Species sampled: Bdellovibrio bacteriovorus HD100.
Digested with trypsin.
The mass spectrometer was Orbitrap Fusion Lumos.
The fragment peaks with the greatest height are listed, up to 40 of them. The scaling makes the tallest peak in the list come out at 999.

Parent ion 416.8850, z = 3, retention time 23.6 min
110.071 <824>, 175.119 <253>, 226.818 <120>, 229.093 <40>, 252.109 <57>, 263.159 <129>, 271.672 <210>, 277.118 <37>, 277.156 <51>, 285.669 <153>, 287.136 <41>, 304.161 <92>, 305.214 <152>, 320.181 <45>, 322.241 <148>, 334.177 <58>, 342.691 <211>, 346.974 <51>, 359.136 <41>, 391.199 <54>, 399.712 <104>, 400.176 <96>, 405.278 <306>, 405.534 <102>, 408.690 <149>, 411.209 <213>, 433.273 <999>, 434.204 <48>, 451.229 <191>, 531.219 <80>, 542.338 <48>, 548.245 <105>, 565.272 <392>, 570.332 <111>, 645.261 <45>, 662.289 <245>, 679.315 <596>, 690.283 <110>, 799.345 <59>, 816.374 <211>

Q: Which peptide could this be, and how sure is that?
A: [TMTpro]-QHNNFER
How sure: 99%

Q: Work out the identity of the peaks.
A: b1 at 433.273; immonium H at 110.071; y5 at 679.315; y4 at 565.272; a1 at 405.278; y1 at 175.119; y5-NH3 at 662.289; parent-NH3+++ at 411.209; b3++ at 342.691; y6 at 816.374; y3 at 451.229; b2++ at 285.669; cleaved tag at 305.214; y6++ at 408.690; b2 at 570.332; y4-NH3 at 548.245; b4++ at 399.712; y6-NH3++ at 400.176; y2 at 304.161; y6-NH3 at 799.345; b3-NH3++ at 334.177; int HN at 252.109; b4-NH3++ at 391.199; b2-NH3++ at 277.156; y3-NH3 at 434.204; a2 at 542.338; y2-NH3 at 287.136; int NN at 229.093; int FE at 277.118